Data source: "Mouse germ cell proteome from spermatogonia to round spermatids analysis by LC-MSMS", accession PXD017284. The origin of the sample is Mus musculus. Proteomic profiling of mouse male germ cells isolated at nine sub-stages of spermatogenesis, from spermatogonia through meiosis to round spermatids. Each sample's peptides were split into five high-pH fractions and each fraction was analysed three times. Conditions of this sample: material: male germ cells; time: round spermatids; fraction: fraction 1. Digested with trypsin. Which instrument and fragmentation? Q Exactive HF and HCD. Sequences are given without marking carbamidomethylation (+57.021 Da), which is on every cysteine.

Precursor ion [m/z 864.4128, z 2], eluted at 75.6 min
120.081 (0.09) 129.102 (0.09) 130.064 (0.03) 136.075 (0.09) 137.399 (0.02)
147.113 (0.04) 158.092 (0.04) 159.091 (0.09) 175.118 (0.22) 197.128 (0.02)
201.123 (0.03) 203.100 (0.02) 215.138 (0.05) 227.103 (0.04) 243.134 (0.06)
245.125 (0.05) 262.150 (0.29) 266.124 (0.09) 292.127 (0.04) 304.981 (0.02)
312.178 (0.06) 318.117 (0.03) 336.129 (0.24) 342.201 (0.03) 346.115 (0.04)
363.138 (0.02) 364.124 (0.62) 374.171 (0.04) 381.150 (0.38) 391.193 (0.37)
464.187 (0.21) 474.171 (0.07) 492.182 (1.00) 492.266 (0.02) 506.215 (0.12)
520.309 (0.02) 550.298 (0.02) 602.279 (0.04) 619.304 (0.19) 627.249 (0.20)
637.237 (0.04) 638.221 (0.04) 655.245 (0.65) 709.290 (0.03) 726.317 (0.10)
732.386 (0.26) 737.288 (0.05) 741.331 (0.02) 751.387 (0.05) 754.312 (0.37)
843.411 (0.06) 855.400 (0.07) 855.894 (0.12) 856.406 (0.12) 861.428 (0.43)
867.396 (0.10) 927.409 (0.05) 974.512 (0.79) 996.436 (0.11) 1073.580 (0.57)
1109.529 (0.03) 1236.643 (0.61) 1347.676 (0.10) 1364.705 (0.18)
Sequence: [Gln->pyro-Glu]-QDHQYVIEILDESR
Est. probability: 0.99
Modified residues: cyclisation to pyroglutamate on the N-terminus | Molecular formula: C75H114N20O27 | Cleavages seen: 12 of 13 | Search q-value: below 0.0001 | Protein: Tudor domain-containing protein 6 (Tdrd6, P61407) | Position in protein: 643-656 | Stretches of unproven order: Q1-D2
Ion assignments: 136.075 immonium Y | 158.092 y1-NH3+ | 175.118 y1+ | 215.138 internal IE-CO | 243.134 internal IE | 245.125 y2-NH3+ | 262.150 y2+ | 266.124 internal HQ | 292.127 internal QY | 336.129 a3+ | 342.201 internal VIE | 346.115 b3-H2O+ | 364.124 b3+ | 381.150 internal DHQ | 391.193 y3+ | 464.187 a4+ | 474.171 b4-H2O+ | 492.182 b4+ | 506.215 y4+ | 602.279 y5-NH3+ | 619.304 y5+ | 627.249 a5+ | 637.237 b5-H2O+ | 638.221 b5-NH3+ | 655.245 b5+ | 726.317 a6+ | 732.386 y6+ | 737.288 b6-NH3+ | 751.387 y12++ | 754.312 b6+ | 843.411 y7-H2O+ | 855.400 p-H2O++ | 855.894 p-NH3++ | 861.428 y7+ | 867.396 b7+ | 974.512 y8+ | 996.436 b8+ | 1073.580 y9+ | 1109.529 b9+ | 1236.643 y10+ | 1347.676 y11-NH3+ | 1364.705 y11+